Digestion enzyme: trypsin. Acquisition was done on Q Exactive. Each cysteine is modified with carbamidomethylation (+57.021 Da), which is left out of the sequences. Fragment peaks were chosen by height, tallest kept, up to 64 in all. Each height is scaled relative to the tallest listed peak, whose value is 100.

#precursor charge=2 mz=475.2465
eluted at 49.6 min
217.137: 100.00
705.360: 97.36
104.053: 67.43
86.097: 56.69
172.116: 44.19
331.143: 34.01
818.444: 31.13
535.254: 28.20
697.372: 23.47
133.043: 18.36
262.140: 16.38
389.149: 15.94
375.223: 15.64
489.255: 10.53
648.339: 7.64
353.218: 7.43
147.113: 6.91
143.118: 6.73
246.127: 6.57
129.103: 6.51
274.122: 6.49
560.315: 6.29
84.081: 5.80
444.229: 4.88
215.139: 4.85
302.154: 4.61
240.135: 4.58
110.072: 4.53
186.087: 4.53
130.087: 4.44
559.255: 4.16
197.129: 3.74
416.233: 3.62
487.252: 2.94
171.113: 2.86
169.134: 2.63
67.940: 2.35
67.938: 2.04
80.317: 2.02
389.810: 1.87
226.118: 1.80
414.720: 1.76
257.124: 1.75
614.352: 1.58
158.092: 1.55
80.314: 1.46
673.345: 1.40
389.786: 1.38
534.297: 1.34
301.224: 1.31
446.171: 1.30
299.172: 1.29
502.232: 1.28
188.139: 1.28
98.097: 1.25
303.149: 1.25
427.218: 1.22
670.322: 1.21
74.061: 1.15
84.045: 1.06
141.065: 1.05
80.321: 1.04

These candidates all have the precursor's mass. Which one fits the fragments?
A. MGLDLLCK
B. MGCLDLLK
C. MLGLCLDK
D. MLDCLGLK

Candidate C: MLGLCLDK.

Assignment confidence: firm, 99%
Peaks accounted for: 84.081 Imm-K-NH3; 86.097 Imm-L/I; 104.053 Imm-M; 129.103 y1-H2O; 130.087 y1-NH3; 133.043 Imm-C(cam); 143.118 LG-CO internal; 147.113 y1; 171.113 LG internal; 217.137 a2; 246.127 LC-CO internal; 262.140 y2; 274.122 LC internal; 302.154 b3; 331.143 GLC internal; 375.223 y3; 389.149 CLD internal; 444.229 LGLC internal; 502.232 LCLD internal; 535.254 y4; 648.339 y5; 705.360 y6; 818.444 y7